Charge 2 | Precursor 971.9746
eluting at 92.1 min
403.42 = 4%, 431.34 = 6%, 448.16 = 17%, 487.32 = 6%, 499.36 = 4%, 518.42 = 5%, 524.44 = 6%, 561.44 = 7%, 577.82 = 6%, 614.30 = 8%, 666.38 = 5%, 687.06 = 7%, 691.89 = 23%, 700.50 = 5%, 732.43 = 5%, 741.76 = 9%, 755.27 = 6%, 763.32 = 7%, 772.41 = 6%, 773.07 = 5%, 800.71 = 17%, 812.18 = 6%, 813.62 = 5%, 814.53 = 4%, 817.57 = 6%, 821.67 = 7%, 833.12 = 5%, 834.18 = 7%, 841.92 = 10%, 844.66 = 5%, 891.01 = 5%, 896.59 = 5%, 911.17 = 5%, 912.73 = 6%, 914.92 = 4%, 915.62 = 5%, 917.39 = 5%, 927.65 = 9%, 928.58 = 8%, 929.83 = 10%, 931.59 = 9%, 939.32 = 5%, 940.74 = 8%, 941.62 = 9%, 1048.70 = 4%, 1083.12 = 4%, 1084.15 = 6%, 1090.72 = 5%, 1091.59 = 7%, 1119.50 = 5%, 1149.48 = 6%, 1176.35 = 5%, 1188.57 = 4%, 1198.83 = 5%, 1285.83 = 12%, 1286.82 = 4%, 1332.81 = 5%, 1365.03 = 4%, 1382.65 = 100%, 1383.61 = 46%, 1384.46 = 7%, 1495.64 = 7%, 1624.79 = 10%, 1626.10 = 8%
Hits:
  FK(+43.01)ELPPSDADWYYIR [60%]
  (+43.01)-FKELPPSDADWYYIR [30%]
The fragments leave the site open.
Marked peaks, taking the likeliest candidate: {"431.34": "b3-NH3", "448.16": "b3", "561.44": "b4", "614.30": "y4", "691.89": "y11++", "755.27": "b6", "800.71": "y5", "915.62": "y6", "1188.57": "y9", "1285.83": "y10", "1286.82": "y10 M+1", "1382.65": "y11", "1383.61": "y11 M+1", "1495.64": "y12", "1624.79": "y13"}

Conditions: The study covers Triticum aestivum and [Pennisetum] glaucum subsp. monodii. Comparative physiological and proteomic study of drought stress responses in drought-tolerant and susceptible genotypes of pearl millet (843-22B, ICTP8203) and wheat (White Fife, TRI 5630). Roots, leaves and seeds were collected from well-watered control and drought-stressed plants with four biological replicates per condition to define stay-green and senescence proteome signatures. Recorded for this sample: extract: total protein, SDS-PAGE pre-fractionated, in-gel tryptic digest. Cleaved with trypsin. These are CID spectra acquired on LTQ Orbitrap Elite. Fragments were measured at unit resolution, so match them within 0.5 m/z.